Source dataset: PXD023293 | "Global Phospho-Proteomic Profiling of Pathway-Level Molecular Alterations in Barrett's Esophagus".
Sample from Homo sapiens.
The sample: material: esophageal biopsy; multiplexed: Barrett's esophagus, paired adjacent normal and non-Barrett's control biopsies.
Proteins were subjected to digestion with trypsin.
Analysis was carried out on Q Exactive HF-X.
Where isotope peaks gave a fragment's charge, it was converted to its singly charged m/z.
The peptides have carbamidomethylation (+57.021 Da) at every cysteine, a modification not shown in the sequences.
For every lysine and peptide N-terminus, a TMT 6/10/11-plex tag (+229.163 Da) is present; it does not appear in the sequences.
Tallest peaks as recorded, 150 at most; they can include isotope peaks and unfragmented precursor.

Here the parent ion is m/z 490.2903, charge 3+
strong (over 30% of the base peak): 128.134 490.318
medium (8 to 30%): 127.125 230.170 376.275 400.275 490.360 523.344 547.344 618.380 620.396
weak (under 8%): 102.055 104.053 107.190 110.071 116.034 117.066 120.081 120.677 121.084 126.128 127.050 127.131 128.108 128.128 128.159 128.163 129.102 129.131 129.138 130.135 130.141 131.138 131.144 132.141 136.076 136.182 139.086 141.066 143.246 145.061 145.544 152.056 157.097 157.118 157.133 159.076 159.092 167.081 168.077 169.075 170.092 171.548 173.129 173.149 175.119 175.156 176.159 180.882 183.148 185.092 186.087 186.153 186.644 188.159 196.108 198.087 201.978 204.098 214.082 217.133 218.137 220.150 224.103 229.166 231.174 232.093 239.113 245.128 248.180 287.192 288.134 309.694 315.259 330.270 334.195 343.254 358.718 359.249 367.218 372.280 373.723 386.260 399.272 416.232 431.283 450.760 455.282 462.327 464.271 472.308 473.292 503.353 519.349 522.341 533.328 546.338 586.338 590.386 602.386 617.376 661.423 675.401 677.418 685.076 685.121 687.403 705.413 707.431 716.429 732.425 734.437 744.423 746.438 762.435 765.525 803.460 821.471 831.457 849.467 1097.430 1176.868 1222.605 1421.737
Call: GIFASGSPFK
Estimated probability: 0.99
Modifications: only the fixed ones | Elemental formula: C64[13C]8H111N13[15N]2O17 | Matched intensity: 64% | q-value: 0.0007 | Protein: NADP-dependent malic enzyme, mitochondrial (ME3, Q16798) | Observed mass: 1467.849 Da | Order taken from the database: none
Interpreted peaks:
m/z 128.134: reporter
m/z 376.275: y(1)
m/z 523.344: y(2)
m/z 620.396: y(3)
m/z 547.344: b(3)
m/z 400.275: b(2)
m/z 230.170: whole tag
m/z 127.125: reporter
m/z 618.380: b(4)
m/z 762.435: b(6)
m/z 120.081: F immonium
m/z 705.413: b(5)
m/z 372.280: a(2)
m/z 217.133: internal PF-CO
m/z 130.135: reporter
m/z 687.403: b(5)-H2O
m/z 129.138: reporter
m/z 128.128: reporter
m/z 287.192: b(1)
m/z 821.471: a(7)
m/z 519.349: a(3)
m/z 127.131: reporter
m/z 130.141: reporter
m/z 126.128: reporter
m/z 590.386: a(4)
m/z 131.144: reporter
m/z 131.138: reporter
m/z 849.467: b(7)
m/z 677.418: a(5)
m/z 141.066: internal AS-H2O
m/z 831.457: b(7)-H2O
m/z 145.061: internal SG
m/z 744.423: b(6)-H2O
m/z 157.097: internal SP-CO
m/z 734.437: a(6)
m/z 245.128: internal PF
m/z 214.082: internal SGS-H2O
m/z 231.174: whole tag M+1
m/z 167.081: internal SP-H2O
m/z 117.066: internal SG-CO
m/z 707.431: y(4)
m/z 373.723: y(5)-H2O²⁺
m/z 121.084: F immonium M+1
m/z 185.092: internal SP
m/z 359.249: y(1)-NH3
m/z 232.093: internal SGS
m/z 159.076: internal AS
m/z 746.438: y(5)-H2O
m/z 129.131: reporter
m/z 218.137: internal PF-CO M+1
m/z 127.050: internal SG-H2O
m/z 602.386: y(3)-H2O
m/z 132.141: reporter M+1